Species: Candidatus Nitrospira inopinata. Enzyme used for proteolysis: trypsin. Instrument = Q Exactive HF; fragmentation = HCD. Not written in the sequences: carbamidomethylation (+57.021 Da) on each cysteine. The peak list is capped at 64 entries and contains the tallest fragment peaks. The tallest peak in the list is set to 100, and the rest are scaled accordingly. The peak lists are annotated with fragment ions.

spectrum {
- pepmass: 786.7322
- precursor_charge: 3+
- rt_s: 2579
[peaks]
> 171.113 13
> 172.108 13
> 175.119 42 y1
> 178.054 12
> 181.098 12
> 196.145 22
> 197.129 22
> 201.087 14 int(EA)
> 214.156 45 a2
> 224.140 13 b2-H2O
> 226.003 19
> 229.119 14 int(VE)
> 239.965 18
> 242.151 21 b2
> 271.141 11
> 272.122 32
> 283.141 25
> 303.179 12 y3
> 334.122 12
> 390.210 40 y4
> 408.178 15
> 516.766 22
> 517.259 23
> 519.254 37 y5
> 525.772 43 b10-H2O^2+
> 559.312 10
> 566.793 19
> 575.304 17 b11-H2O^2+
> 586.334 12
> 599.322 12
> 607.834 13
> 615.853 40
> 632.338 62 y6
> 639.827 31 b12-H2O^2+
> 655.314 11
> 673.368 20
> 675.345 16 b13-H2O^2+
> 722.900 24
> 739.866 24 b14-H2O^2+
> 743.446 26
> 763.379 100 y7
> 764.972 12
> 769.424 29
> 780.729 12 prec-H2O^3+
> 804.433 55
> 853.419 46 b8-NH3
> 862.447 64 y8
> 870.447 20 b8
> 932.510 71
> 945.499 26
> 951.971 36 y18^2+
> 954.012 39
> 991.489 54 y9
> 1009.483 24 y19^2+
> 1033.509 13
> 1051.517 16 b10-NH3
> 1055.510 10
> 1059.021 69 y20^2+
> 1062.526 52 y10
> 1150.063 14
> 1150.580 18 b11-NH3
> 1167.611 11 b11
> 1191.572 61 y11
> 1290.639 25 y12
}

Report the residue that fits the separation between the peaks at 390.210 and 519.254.
gap=129.044; residue=glutamate (E); residue mass=129.043

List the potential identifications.
#1 QIVDSRGNPTVEAEVMLESGAR, 99%

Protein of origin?
Enolase (eno, A0A0S4L042), residues 11 to 32.

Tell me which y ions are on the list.
y1, y3, y4, y5, y6, y7, y8, y9, y10, y11, y12, y18, y19 and y20.

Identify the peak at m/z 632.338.
At m/z 632.338 the ion is y6, which denotes the last 6 residues (LESGAR), charge 1+.

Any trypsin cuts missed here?
missed=1; after R6.